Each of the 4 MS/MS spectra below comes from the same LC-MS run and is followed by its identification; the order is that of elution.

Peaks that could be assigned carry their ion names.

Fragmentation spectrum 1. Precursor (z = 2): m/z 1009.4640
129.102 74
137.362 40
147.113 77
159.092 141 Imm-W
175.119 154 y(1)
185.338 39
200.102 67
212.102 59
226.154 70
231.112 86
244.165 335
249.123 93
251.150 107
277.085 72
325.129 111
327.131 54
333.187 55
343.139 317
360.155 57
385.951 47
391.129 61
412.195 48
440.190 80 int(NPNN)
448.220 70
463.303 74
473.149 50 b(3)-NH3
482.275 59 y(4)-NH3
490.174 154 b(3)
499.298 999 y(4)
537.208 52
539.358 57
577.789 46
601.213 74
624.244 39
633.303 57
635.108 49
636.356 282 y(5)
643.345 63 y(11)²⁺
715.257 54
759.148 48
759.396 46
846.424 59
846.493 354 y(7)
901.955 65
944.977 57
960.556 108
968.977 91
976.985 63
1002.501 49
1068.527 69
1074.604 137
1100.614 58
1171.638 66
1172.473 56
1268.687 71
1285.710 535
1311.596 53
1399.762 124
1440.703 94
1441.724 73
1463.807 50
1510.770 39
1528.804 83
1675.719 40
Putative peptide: [Carbamyl]-Q[Deamidated]WMENPNNNPIHPNLR
Estimated confidence: probable
Precursor mass error: -4.5 ppm; From protein: Aminopeptidase N (ANPEP, P15144)

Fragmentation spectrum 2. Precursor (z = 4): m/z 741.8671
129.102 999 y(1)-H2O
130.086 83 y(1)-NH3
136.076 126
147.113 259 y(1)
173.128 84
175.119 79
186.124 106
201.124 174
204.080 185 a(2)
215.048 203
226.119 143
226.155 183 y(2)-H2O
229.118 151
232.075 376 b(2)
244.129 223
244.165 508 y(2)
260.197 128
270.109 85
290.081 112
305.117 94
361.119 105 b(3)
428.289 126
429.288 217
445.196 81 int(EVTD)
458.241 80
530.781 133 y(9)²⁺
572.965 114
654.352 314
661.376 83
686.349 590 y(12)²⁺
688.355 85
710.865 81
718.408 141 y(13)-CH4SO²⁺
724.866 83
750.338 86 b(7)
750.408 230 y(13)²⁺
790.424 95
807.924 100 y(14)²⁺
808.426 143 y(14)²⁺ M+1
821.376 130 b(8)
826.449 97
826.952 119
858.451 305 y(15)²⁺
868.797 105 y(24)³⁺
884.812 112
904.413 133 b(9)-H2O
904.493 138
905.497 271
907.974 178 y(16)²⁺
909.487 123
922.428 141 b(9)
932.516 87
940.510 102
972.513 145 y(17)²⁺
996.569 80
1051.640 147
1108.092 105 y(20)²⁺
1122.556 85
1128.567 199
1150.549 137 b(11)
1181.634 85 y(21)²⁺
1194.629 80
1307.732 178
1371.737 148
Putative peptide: AC[Carbamidomethyl]EGGKFATVEVTDKPVDEALREAM[Oxidation]PK
Estimated confidence: probable
Precursor mass error: +0.8 ppm; From protein: Heme-binding protein 1 (HEBP1, Q9NRV9)

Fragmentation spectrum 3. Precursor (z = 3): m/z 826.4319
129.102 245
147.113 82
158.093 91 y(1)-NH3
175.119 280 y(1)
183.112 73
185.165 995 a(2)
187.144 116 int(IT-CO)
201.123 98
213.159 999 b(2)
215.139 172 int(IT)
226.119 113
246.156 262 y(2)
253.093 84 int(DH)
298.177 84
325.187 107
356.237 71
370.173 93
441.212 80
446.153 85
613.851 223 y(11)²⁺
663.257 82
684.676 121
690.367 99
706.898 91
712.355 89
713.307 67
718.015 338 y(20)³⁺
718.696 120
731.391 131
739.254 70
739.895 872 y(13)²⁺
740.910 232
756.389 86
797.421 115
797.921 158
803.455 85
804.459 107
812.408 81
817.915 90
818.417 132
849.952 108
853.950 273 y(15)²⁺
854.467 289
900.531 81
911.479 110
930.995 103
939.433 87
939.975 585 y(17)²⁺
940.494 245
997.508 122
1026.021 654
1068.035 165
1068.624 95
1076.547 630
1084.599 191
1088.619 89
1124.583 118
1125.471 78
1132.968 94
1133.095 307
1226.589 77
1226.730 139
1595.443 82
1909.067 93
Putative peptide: IVITGDGDIDHDQALAQAIREAR
Estimated confidence: probable
Precursor mass error: +2.8 ppm; From protein: Band 4.1-like protein 2 (EPB41L2, O43491)

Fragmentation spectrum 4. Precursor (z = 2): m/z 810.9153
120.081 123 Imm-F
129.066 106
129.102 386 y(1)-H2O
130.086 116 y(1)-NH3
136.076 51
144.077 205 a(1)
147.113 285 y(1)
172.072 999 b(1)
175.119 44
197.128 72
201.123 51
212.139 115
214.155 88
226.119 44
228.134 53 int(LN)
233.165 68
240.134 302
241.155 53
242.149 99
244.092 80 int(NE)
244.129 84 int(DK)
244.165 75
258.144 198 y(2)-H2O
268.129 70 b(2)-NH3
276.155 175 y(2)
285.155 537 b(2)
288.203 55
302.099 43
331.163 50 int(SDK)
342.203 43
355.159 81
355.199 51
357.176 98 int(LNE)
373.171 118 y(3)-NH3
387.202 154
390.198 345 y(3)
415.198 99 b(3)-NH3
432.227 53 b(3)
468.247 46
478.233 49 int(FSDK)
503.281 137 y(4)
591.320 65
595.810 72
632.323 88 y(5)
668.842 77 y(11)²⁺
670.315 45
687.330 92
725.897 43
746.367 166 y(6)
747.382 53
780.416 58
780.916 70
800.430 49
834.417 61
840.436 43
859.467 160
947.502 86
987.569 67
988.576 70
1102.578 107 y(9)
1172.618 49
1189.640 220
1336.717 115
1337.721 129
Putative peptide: [Carbamyl]-QLFSDKLNEINEK
Estimated confidence: confident
Precursor mass error: +0.3 ppm; From protein: Carbamoyl-phosphate synthase [ammonia], mitochondrial (CPS1, P31327)

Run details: The biological source of the sample is Homo sapiens. Recorded for this sample: clinical group: histologically normal; time: fetal; material: gut; extract: basic reversed-phase peptide fractionation; method: basic reversed-phase fractionation, LTQ Orbitrap Elite; fraction: 10. Peptides were generated by digestion with trypsin. Dissociation method: HCD.